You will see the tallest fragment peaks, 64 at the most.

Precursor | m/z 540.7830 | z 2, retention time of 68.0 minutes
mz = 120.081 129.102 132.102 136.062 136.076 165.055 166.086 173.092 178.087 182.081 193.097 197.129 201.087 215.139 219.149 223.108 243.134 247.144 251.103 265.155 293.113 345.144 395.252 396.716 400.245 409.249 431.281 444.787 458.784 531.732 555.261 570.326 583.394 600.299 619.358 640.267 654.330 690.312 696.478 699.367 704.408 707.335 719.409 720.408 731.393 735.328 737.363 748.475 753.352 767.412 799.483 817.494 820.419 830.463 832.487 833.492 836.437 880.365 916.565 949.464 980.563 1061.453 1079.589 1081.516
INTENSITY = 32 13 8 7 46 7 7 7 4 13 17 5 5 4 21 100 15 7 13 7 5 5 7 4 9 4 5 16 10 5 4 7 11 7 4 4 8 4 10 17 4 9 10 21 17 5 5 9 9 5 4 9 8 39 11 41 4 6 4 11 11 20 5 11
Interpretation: SYVDKNLEL
How sure: 0.99
PTMs: none | Formula: C48H77N11O17 | Calculated monoisotopic mass: 1079.5499 Da | Matched intensity: 35% | Cleavages seen: 5 of 8 | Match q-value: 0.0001 | Species: Homo sapiens | Neutral mass: 1079.551 Da | Order not shown by the fragments: S1-Y2, D4-N6
Labelled peaks: 132.102 y1, 731.393 y6, 830.463 y7, 251.103 b2, 707.335 b6, 820.419 b7, 949.464 b8, 243.134 y2-H2O, 690.312 b6-NH3, 223.108 a2, 136.076 Imm-Y
Likely interfering peptide: GYIKNKLVF, 2+, precursor 541.32. Ions: 166.086 y1, 265.155 y2, 704.408 b6, 748.475 y6, 817.494 b7, 916.565 b8

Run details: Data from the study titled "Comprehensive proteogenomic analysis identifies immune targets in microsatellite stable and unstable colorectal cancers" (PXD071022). Source organism: Homo sapiens. Undigested sample; no protease applied. The spectra were recorded on Orbitrap Ascend.